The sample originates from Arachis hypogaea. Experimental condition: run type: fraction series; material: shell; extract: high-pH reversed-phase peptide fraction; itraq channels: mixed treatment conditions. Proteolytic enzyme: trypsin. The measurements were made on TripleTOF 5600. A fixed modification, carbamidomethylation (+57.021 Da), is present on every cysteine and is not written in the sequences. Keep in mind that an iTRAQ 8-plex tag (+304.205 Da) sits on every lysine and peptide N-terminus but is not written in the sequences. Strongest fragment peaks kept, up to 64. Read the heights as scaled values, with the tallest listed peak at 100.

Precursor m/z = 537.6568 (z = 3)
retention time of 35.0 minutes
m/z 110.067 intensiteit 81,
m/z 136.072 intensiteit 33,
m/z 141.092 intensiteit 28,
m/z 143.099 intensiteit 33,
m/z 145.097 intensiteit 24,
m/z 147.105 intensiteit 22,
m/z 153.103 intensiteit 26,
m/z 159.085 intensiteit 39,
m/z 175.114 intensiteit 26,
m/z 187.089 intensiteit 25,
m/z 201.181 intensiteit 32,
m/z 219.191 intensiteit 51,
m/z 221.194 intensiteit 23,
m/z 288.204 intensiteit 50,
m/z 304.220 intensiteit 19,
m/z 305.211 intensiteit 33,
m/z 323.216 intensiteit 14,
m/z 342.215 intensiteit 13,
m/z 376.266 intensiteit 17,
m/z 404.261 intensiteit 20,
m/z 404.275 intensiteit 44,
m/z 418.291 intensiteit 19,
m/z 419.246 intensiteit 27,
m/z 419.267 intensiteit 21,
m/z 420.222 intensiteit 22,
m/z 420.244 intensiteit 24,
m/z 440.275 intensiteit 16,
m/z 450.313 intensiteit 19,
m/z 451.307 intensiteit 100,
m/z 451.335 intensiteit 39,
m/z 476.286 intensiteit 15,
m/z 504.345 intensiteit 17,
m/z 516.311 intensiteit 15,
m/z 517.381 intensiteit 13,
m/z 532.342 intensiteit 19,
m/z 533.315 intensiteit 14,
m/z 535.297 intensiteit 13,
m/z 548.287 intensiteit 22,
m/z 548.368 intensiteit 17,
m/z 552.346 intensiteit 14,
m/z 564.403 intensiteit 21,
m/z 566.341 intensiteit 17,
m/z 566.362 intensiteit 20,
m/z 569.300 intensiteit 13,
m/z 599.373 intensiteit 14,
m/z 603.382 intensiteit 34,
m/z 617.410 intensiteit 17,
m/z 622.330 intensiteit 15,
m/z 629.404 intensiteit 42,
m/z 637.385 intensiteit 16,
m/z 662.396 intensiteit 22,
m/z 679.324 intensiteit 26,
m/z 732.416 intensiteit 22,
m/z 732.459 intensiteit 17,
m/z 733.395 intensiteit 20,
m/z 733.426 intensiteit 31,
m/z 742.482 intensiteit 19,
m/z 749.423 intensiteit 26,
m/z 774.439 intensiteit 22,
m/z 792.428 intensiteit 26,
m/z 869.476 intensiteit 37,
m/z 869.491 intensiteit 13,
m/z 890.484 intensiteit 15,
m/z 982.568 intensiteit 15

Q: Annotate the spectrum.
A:
* 288.20 = y(2)
* 516.31 = y(4)
* 629.40 = y(5)
* 742.48 = y(6)
* 440.28 = y(7)(2+)
* 532.34 = b(2)
* 603.38 = b(3)
* 732.42 = b(4)
* 869.48 = b(5)
* 982.57 = b(6)
* 504.35 = a(2)
* 305.21 = whole tag

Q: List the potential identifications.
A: NLAEHILIDIR (prob. 99%)

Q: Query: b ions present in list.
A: b2, b3, b4, b5 and b6.

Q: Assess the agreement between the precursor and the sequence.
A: Calc. m/z 537.6559, error +1.7 ppm.

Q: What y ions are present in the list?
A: y2, y4, y5, y6 and y7.

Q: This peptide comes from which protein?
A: Reticulon-like protein (Ahy_B03g061923, A0A444ZSR5), residues 187 to 197.